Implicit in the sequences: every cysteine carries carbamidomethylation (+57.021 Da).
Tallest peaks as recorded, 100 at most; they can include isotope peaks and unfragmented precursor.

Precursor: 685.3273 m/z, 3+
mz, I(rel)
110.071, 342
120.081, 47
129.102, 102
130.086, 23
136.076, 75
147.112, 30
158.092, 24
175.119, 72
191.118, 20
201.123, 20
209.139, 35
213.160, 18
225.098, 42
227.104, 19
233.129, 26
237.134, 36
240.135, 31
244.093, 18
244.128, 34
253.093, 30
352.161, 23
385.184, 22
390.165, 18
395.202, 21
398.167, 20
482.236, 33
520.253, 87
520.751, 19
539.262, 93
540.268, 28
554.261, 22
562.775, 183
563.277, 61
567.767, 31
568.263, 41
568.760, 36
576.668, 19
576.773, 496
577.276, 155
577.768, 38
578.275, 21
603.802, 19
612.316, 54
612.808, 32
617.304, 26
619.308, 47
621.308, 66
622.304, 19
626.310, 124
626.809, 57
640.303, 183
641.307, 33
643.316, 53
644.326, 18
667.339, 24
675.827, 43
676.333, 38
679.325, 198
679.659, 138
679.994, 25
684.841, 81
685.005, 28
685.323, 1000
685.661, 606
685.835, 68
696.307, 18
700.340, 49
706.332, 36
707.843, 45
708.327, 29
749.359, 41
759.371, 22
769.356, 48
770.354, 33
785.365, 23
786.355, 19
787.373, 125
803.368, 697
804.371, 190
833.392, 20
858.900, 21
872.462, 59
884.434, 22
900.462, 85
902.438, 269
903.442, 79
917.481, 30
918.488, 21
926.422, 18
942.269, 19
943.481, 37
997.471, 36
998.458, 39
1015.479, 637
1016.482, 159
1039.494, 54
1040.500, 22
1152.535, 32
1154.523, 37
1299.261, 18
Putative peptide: RGQTAEGSIDHVYTGSGYR
Estimated probability: 0.99
Modifications: none | Formula: C86H132N28O31 | Theoretical neutral mass: 2052.9613 Da | Error: -0.6 ppm | Share of listed intensity explained: 64% | Bond coverage: 13 of 18 | Order taken from the database: R1-E6
Labelled peaks:
  110.07 imm. H
  136.08 imm. Y
  158.09 y1-17
  175.12 y1
  201.12 internal SI
  209.14 internal HV-28
  225.10 internal DH-28
  237.13 internal HV
  253.09 internal DH
  352.16 internal DHV
  385.18 b8-18^2
  395.20 y3
  482.24 y4
  520.25 y9^2
  520.75 y9^2 isotope
  539.26 y5
  540.27 y5 isotope
  567.77 b11-18^2
  568.26 b11-17^2
  568.76 b11-17^2 isotope
  576.77 b11^2
  577.28 b11^2 isotope
  577.77 y10^2
  617.30 b12-18^2
  622.30 y6-18
  626.31 b12^2
  626.81 b12^2 isotope
  640.30 y6
  641.31 y6 isotope
  643.32 b6
  679.33 parent-18^3
  679.66 parent-18^3 isotope
  679.99 parent-18^3 2nd isotope
  700.34 b7
  706.33 y13^2
  707.84 b13^2
  749.36 b14-18^2
  759.37 a8
  769.36 b8-18
  770.35 b8-18 isotope
  785.37 y7-18
  786.36 y7-17
  787.37 b8
  803.37 y7
  804.37 y7 isotope
  858.90 b17^2
  872.46 a9
  884.43 y8-18
  900.46 b9
  902.44 y8
  903.44 y8 isotope
  997.47 b10-18
  998.46 b10-17
  1015.48 b10
  1016.48 b10 isotope
  1039.49 y9
  1040.50 y9 isotope
  1152.54 b11
  1154.52 y10

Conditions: Experimental condition: run type: standard. Dissociation method: HCD. Source: synthetic peptides.